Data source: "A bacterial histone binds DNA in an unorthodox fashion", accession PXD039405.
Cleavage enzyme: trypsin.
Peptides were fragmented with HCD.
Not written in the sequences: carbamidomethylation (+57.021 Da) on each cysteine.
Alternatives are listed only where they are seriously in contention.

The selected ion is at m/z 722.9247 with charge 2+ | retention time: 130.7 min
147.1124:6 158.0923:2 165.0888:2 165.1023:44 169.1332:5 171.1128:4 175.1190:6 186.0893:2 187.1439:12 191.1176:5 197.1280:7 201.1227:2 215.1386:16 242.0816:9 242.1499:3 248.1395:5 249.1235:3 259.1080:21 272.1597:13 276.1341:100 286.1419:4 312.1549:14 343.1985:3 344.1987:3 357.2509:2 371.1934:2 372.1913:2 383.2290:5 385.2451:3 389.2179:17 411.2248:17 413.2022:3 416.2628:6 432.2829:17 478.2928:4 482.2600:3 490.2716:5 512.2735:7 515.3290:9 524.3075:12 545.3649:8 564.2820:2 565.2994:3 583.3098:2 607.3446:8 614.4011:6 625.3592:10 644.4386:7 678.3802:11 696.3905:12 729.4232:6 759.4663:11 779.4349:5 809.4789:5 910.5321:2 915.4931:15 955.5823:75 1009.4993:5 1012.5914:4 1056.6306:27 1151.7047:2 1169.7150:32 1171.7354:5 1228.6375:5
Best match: FQLTPVDVITAIK, 0.99
Modifications: none
Molecular formula: C68H113N15O19
Calculated mass: 1443.8337 Da
Error: +0.8 ppm
Matched intensity: 66%
Backbone bonds with an ion: 8 of 12
Protein: Multidrug efflux pump subunit AcrB (acrB, P31224)
Location: 196-208
Order taken from the database: F1-Q2, P5-V6, T10-I12
Explained peaks: 147.11 y1; 169.13 internal PV-CO; 187.14 internal LT-CO; 197.13 internal PV; 215.14 internal LT; 242.15 internal QL; 248.14 a2; 259.11 b2-NH3; 276.13 b2; 312.15 internal PVD; 343.20 internal QLT; 372.19 b3-NH3; 385.25 internal VITA; 389.22 b3; 411.22 internal PVDV; 413.20 internal TPVD; 432.28 y4; 478.29 y9 2+; 490.27 b4; 524.31 internal PVDVI; 545.36 y5; 625.36 internal PVDVIT; 644.44 y6; 759.47 y7; 955.58 y9; 1056.63 y10; 1151.70 y11-H2O; 1169.72 y11
Likely co-fragmented peptide: AFYGEFLINAQGEDVVAGIR, charge 3, m/z 723.70; its peaks: 175.12 y1; 416.26 y4; 515.33 y5; 614.40 y6; 729.42 y7; 915.49 y9